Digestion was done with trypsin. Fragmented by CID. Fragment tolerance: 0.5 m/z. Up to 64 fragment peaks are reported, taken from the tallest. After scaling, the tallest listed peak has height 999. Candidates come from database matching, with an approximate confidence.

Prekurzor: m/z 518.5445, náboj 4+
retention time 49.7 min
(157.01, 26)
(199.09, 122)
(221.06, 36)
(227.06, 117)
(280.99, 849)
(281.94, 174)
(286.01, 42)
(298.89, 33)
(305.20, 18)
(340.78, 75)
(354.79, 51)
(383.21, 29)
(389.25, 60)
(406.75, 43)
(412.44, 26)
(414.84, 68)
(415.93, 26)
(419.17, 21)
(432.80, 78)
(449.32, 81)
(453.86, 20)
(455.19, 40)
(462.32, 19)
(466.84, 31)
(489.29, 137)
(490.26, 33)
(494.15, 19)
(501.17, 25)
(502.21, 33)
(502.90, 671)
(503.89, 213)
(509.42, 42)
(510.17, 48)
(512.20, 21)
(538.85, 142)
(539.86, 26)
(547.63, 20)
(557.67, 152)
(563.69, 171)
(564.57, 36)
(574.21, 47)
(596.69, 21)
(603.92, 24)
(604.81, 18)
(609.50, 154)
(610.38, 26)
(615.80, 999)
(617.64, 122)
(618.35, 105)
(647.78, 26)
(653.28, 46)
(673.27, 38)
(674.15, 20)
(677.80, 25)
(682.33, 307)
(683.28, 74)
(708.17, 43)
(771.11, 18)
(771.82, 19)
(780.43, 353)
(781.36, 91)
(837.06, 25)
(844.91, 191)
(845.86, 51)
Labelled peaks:
199.09  a2
227.06  b2
383.21  b4
489.29  y10^2 or b10-18^2
512.20  b5
538.85  y11^2 or b11-18^2
563.69  y17^3
615.80  y19^3
617.64  y13^2
682.33  y14^2
780.43  y16^2
844.91  y17^2
Hits:
#1 LIGVEPVESAVLSGGKPGPHK, 99%
Bonds covered: 5 of 20; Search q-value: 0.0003; Residues whose order the peaks leave open: G3-V4, P6-V7, S9-K21